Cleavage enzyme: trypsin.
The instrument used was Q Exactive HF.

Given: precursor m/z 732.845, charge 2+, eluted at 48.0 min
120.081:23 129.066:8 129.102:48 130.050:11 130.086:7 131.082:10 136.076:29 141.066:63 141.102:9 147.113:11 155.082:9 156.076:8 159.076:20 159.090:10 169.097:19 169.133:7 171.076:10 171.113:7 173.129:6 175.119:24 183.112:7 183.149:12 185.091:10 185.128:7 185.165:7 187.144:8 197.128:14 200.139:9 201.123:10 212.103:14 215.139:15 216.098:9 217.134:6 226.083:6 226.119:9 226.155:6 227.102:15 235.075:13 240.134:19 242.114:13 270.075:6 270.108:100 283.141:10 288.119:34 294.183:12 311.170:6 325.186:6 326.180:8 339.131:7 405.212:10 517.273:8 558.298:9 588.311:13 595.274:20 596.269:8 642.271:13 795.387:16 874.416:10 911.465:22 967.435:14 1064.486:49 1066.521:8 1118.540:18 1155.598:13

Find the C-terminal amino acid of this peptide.
Lysine, symbol K.

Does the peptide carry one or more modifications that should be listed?
None to report.

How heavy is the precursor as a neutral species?
The value is 1463.675 Da, the product of (m/z − 1.00728) and 2.

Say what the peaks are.
147.113 (y1+ +K); 294.183 (y2+ +F); 595.274 (y5+ +GDE); 795.387 (y7+ +SL); 967.435 (y9+ +GD); 1064.486 (y10+ +P); 159.076 (b2+ +GT); 288.119 (b3+ +E); 129.102 (y1-H2O+); 130.086 (y1-NH3+); 405.212 (y3-H2O+); 141.066 (b2-H2O+); 270.108 (b3-H2O+); 131.082 (a2+); 155.082 (internal PG); 171.113 (internal LG); 173.129 (internal SL-CO); 183.112 (internal SL-H2O); 201.123 (internal SL); 120.081 (Imm-F)

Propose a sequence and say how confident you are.
  GTEIPGDSLGDEFK - 99%